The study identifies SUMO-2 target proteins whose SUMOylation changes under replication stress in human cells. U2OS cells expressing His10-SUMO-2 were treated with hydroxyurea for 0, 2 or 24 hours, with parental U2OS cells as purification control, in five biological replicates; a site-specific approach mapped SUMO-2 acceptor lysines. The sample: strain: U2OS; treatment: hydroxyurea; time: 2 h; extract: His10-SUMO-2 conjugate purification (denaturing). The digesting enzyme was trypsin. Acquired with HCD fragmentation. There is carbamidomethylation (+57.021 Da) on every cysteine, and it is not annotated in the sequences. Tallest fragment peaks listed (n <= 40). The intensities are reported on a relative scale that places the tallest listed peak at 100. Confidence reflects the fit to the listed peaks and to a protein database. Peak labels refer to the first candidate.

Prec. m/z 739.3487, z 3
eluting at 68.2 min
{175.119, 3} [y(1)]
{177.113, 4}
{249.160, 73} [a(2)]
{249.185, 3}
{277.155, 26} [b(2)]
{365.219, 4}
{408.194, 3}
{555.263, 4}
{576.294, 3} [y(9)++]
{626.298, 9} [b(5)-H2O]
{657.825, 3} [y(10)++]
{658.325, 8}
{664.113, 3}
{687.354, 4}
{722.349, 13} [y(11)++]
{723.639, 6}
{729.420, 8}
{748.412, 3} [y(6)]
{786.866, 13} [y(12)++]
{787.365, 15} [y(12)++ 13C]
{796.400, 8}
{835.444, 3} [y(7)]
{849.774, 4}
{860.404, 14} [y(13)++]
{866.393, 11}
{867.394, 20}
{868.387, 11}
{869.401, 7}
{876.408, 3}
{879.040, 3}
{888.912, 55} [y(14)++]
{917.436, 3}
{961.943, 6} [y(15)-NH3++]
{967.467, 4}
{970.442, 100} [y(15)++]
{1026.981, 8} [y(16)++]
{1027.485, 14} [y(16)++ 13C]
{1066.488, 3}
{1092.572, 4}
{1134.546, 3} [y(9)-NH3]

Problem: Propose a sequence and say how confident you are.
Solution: YLYGFEEYCRSANIQFR, secure

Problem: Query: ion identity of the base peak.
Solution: m/z 970.442 is due to y(15)++, that is, the last 15 residues (YGFEEYCRSANIQFR), charge 2+.